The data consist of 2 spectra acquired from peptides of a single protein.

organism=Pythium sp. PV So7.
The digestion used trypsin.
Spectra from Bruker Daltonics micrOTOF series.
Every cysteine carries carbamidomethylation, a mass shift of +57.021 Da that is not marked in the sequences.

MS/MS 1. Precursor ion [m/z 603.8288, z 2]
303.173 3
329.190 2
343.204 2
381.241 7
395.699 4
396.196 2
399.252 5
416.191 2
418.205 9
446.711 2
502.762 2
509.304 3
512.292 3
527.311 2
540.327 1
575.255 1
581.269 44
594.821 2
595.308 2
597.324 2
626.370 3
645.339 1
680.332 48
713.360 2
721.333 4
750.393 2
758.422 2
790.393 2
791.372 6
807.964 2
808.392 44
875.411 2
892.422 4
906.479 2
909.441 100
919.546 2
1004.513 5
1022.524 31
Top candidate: ALITQVYDGAR
Estimated confidence: secure, 99%
Fragment annotation:
303.173 3 y3
329.190 2 ?
343.204 2 ?
381.241 7 ?
395.699 4 y7-H2O++
396.196 2 ?
399.252 5 ?
416.191 2 ?
418.205 9 y4
446.711 2 y8-NH3++
502.762 2 y9-H2O++
509.304 3 b5-H2O
512.292 3 ?
527.311 2 b5
540.327 1 ?
575.255 1 ?
581.269 44 y5
594.821 2 prec-H2O++
595.308 2 prec-NH3++
597.324 2 ?
626.370 3 ?
645.339 1 ?
680.332 48 y6
713.360 2 ?
721.333 4 ?
750.393 2 ?
758.422 2 ?
790.393 2 y7-H2O
791.372 6 y7-NH3
807.964 2 ?
808.392 44 y7
875.411 2 ?
892.422 4 y8-NH3
906.479 2 ?
909.441 100 y8
919.546 2 ?
1004.513 5 y9-H2O
1022.524 31 y9

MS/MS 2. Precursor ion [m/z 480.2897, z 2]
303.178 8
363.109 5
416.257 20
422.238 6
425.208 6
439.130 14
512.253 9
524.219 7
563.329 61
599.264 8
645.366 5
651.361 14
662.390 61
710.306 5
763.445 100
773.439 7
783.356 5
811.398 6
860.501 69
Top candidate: VPTVFLGAR
Estimated confidence: secure, 99%
Fragment annotation:
303.178 8 y3
363.109 5 ?
416.257 20 y4
422.238 6 y8-NH3++
425.208 6 ?
439.130 14 ?
512.253 9 ?
524.219 7 ?
563.329 61 y5
599.264 8 ?
645.366 5 y6-NH3
651.361 14 ?
662.390 61 y6
710.306 5 ?
763.445 100 y7
773.439 7 ?
783.356 5 ?
811.398 6 ?
860.501 69 y8

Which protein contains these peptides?
Transglutaminase elicitor (P43SY_010364, A0AAD5L8X1, Pythium insidiosum).

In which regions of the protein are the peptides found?
ALITQVYDGAR (231-241), VPTVFLGAR (242-250).

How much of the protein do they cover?
5% (20 of 442 residues).